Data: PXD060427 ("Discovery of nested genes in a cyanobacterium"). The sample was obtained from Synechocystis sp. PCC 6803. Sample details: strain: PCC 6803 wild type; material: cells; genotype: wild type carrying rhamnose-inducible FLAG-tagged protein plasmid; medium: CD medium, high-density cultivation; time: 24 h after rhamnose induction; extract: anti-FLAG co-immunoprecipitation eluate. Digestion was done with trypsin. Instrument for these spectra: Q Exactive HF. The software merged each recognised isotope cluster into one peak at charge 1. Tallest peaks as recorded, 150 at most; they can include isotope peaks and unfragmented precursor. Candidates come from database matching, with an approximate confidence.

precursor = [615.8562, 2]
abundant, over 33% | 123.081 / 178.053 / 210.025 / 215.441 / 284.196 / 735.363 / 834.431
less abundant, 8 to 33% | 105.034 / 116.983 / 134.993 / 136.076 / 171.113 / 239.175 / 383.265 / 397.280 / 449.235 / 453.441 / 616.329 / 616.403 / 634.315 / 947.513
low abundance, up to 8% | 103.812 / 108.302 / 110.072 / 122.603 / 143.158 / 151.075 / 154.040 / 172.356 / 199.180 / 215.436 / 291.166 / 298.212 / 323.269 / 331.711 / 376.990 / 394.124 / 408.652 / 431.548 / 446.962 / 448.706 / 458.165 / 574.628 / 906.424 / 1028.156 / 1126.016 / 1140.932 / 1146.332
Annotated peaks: 291.166 [y3 +SGK], 449.235 [y5 +TG], 634.315 [y7 +GQ], 735.363 [y8 +T], 834.431 [y9 +V], 947.513 [y10 +L], 171.113 [b2 +GL], 284.196 [b3 +I], 397.280 [b4 +L]
Candidates:
  GLILVTGQTGSGK, secure
Elemental formula: C53H95N15O18; Precursor mass error: -0.1 ppm; Stretches of unproven order: G1-L2, G7-Q8, T9-G10, S11-K13